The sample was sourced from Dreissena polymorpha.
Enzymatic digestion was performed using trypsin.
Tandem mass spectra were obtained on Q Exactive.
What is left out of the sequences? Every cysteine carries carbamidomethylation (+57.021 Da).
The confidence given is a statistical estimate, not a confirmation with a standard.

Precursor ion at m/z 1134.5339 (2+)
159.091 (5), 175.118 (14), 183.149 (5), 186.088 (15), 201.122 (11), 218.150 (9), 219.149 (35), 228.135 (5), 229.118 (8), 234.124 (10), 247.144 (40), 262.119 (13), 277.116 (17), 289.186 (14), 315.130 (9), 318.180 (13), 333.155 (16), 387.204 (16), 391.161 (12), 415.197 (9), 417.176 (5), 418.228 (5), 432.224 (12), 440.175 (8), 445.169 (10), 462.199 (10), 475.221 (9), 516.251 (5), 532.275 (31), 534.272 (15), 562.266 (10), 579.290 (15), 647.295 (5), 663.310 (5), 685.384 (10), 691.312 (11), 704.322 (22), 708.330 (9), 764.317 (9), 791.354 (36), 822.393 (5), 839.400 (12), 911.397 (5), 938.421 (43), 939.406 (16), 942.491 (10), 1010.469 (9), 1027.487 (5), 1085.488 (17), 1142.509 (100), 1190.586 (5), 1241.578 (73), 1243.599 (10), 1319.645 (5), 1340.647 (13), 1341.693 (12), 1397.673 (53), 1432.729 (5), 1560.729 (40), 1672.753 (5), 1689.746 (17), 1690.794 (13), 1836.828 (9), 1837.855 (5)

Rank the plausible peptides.
FVANFEYGVVGFFSGDNEAAK
How sure: very high, 99%
Could also be: none in contention

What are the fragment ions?
m/z 1142.509: y11
m/z 1241.578: y12
m/z 1397.673: y14
m/z 938.421: y9
m/z 247.144: b2
m/z 1560.729: y15
m/z 791.354: y8
m/z 219.149: a2
m/z 532.275: y5
m/z 704.322: y7
m/z 1085.488: y10
m/z 277.116: int FE
m/z 333.155: int ANF
m/z 579.290: b5
m/z 186.088: int AN
m/z 289.186: y3
m/z 1340.647: y13
m/z 262.119: int NF
m/z 318.180: b3
m/z 391.161: int NFE
m/z 432.224: b4
m/z 201.122: y2-17
m/z 691.312: b6-17
m/z 462.199: int ANFE
m/z 234.124: int NF-28
m/z 562.266: b5-17
m/z 415.197: b4-17
m/z 1836.828: y17
m/z 1010.469: b9-17
m/z 708.330: b6
m/z 218.150: y2
m/z 315.130: int NEA
m/z 911.397: b8-17
m/z 1672.753: y16-17
m/z 418.228: y4
m/z 1027.487: b9
m/z 647.295: y6

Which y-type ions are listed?
y2, y3, y4, y5, y6, y7, y8, y9, y10, y11, y12, y13, y14, y15 and y17.

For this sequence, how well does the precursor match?
The theoretical value, m/z 1134.5340, yields a relative error of -0.1 ppm.

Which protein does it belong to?
Protein disulfide-isomerase (DPMN_114495, A0A9D4QRL5), residues 140 to 160.